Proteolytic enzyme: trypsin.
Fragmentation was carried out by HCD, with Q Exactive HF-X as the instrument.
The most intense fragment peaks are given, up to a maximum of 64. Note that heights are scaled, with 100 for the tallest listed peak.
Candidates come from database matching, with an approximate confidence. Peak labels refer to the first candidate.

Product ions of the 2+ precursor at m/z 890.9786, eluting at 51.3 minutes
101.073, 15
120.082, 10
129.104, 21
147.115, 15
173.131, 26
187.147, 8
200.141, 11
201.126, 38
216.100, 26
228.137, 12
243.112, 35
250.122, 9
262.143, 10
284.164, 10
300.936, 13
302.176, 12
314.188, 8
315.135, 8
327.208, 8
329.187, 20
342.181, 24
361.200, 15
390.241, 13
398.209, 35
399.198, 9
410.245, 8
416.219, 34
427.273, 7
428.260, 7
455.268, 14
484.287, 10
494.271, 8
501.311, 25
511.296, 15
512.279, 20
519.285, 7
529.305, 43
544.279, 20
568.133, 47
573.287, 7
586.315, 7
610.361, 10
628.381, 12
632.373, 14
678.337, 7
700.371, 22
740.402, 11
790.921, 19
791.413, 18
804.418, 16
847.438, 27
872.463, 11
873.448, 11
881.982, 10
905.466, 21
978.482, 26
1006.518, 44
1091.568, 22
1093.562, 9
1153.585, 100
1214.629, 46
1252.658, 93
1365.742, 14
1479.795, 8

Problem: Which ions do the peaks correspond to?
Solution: {"y10": 1153.585, "y11": 1252.658, "y9": 1006.518, "b5": 529.305, "b2": 201.126, "b4-H2O": 398.209, "b4": 416.219, "a2": 173.131, "TN internal": 216.100, "a5": 501.311, "y1-H2O": 129.104, "y8": 905.466, "b5-NH3": 512.279, "LTN internal": 329.187, "y14^2": 790.921, "y7": 804.418, "y1": 147.115, "b5-H2O": 511.296, "y5": 632.373, "y12": 1365.742, "y3": 390.241, "NI internal": 228.137, "b6": 628.381, "b3": 302.176, "NI-CO internal": 200.141, "y13^2": 740.402, "b6-H2O": 610.361, "p-H2O^2": 881.982, "F immonium": 120.082, "y2": 262.143, "b3-H2O": 284.164, "b4-NH3": 399.198, "NIV internal": 327.208, "y13": 1479.795, "y4": 519.285}

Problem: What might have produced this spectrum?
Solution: SLTNIVFTTGDLEKDK - 0.99

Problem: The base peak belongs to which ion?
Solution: The peak at m/z 1153.585 comes from y10, that is, the last 10 residues (FTTGDLEKDK), charge 1+.

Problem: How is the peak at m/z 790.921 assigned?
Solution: The peak at m/z 790.921 belongs to y14^2, i.e. the last 14 residues (TNIVFTTGDLEKDK), charge 2+.

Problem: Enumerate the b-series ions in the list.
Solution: b2, b3, b4, b5 and b6.